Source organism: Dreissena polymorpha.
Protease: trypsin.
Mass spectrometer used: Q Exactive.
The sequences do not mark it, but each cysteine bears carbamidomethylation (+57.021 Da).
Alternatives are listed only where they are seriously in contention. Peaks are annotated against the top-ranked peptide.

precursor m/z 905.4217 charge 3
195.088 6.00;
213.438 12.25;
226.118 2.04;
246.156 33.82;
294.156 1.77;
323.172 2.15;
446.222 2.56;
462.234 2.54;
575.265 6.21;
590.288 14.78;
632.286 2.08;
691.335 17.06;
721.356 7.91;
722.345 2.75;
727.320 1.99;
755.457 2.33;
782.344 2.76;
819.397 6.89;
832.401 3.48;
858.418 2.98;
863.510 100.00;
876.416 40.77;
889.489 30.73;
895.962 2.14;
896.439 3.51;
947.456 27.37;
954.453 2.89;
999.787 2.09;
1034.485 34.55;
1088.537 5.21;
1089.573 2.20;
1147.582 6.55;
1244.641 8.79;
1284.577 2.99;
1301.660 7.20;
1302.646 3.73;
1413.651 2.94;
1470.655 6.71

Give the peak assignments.
246.156 y2, 462.234 y4, 590.288 y6, 691.335 y7, 819.397 y8, 876.416 y9, 947.456 y10, 1034.485 y11, 1147.582 y12, 1244.641 y13, 1301.660 y14, 446.222 b4, 575.265 b5, 632.286 b6, 954.453 b9, 1284.577 b13, 1470.655 b15, 858.418 y9-H2O, 1413.651 y15-NH3, 727.320 b15-NH3++, 226.118 int(PQ), 323.172 int(PPQ)

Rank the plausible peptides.
STKEEGPPQGGSEEGPLSAGQTGATDAR
Probability correct: 99%
Could also be: none close

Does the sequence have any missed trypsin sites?
Uncut after K3; total 1.

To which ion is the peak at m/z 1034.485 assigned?
The identity of the m/z 1034.485 peak is y11: the last 11 residues (SAGQTGATDAR), charge 1+.

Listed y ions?
y2, y4, y6, y7, y8, y9, y10, y11, y12, y13 and y14.